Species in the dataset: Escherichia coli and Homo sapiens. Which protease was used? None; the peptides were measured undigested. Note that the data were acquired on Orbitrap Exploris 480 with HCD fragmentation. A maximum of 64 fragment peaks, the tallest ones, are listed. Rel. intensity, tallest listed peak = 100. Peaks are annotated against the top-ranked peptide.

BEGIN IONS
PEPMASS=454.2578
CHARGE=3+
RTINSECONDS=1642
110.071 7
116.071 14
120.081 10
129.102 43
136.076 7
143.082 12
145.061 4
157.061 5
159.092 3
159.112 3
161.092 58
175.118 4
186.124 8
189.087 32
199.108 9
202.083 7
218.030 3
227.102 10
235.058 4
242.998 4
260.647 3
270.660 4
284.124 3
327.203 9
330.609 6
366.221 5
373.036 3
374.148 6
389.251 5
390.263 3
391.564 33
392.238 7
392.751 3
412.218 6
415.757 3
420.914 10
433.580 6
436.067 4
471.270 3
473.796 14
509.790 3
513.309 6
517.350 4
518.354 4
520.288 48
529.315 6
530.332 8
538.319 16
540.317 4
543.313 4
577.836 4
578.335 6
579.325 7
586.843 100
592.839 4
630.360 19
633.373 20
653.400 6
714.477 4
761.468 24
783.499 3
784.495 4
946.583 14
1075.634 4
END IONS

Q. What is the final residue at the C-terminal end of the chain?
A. Phenylalanine [F].

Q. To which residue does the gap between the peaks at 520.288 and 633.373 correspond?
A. gap=113.085; residue=leucine or isoleucine (L/I); residue mass=113.084

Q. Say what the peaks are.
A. 520.288: y4, 260.647: y4^2+, 633.373: y5, 761.468: y6, 946.583: y8, 473.796: y8^2+, 1075.634: y9, 538.319: y9^2+, 586.843: y10^2+, 391.564: y10^3+, 630.360: y11^2+, 189.087: b2, 529.315: y9-H2O^2+, 577.836: y10-H2O^2+, 578.335: y10-NH3^2+, 161.092: a2, 186.124: internal-GK, 199.108: internal-PE-CO, 227.102: internal-PE, 284.124: internal-PEG, 412.218: internal-PEGK, 540.317: internal-PEGKK, 653.400: internal-PEGKKL, 120.081: imm(F)

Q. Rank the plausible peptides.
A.
* TSPEGKKLPRTF, firm, 99%